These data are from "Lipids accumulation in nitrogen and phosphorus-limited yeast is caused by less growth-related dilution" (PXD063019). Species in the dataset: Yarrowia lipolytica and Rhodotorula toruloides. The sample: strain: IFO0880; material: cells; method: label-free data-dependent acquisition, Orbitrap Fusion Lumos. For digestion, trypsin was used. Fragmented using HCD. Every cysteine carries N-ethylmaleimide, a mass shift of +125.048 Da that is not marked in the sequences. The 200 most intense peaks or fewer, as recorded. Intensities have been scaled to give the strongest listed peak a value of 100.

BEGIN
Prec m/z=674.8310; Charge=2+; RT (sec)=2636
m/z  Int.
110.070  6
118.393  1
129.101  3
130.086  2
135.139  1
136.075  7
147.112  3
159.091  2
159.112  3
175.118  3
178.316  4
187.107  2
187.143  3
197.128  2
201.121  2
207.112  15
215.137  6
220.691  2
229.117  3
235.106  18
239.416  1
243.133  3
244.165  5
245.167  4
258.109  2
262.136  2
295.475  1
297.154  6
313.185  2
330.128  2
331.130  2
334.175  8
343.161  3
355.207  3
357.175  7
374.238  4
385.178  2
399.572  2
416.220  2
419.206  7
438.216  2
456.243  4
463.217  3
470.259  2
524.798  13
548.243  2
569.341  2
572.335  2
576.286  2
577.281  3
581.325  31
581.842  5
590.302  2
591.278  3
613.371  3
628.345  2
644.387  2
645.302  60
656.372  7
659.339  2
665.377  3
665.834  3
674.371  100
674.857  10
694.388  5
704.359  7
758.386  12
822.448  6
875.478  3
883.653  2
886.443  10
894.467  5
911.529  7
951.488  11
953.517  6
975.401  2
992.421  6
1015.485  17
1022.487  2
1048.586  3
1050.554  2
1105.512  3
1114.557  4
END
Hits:
- AYVEQLPEPM(ox)R [0.99]
Elemental formula: C59H93N15O19S
Theoretical neutral mass: 1347.6493 Da
Mass error: -1.4 ppm
Bond coverage: 8 of 10
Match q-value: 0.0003
Neutral mass: 1347.647 Da
Marked peaks: 645.302: y5, 235.106: b2, 1015.485: y8, 207.112: a2, 758.386: y6, 951.488: y8-CH4SO, 886.443: y7, 334.175: b3, 419.206: y3, 704.359: b6, 136.075: imm(Y), 357.175: int. VEQ, 822.448: y7-CH4SO, 694.388: y6-CH4SO, 1114.557: y9, 229.117: int. VE, 175.118: y1, 355.207: y3-CH4SO, 463.217: b4, 591.278: b5, 1050.554: y9-CH4SO, 470.259: int. VEQL, 258.109: int. EQ, 548.243: y4, 201.121: int. VE-CO